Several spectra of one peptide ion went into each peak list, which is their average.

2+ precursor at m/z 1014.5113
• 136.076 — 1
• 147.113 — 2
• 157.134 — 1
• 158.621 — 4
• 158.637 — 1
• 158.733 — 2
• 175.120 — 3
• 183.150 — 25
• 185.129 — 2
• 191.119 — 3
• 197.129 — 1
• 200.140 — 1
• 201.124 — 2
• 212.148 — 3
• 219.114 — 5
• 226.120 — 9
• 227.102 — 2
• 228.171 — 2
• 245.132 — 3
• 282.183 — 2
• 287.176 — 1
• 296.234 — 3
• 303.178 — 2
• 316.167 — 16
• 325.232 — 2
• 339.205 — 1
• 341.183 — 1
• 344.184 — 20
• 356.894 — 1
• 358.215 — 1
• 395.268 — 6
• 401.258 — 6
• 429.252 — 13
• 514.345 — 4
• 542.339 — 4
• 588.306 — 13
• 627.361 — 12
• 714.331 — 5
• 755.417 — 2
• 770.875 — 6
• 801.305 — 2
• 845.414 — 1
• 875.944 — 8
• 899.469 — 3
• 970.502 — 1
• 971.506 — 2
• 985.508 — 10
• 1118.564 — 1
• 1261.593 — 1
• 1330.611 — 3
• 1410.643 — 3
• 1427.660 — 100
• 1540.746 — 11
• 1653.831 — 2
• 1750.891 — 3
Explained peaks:
mz,ion
175.120,y1 +R
303.178,y2 +Q
627.361,y5 +PNL
755.417,y6 +Q
899.469,y8 +GS
219.114,b2 +AF
316.167,b3 +P
429.252,b4 +I
542.339,b5 +I
191.119,a2
401.258,a4
514.345,a5
Ranking:
* AFPIIPCNLC[+57.0215]GSQPNLQR (99%)
Modifications: carbamidomethylation on C10 | Molecular formula: C88H142N26O25S2 | Monoisotopic mass: 2027.0081 Da | Intensity explained: 21% | Cleavages seen: 9 of 17 | Protein match: tRNA-cytidine(32) 2-sulfurtransferase (ttcA, P76055) | Position in protein: 204-221 | Stretches of unproven order: A1-F2, P6-C10, G11-S12, P14-L16

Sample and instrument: The biological material was derived from Escherichia coli. Fragmentation used: HCD.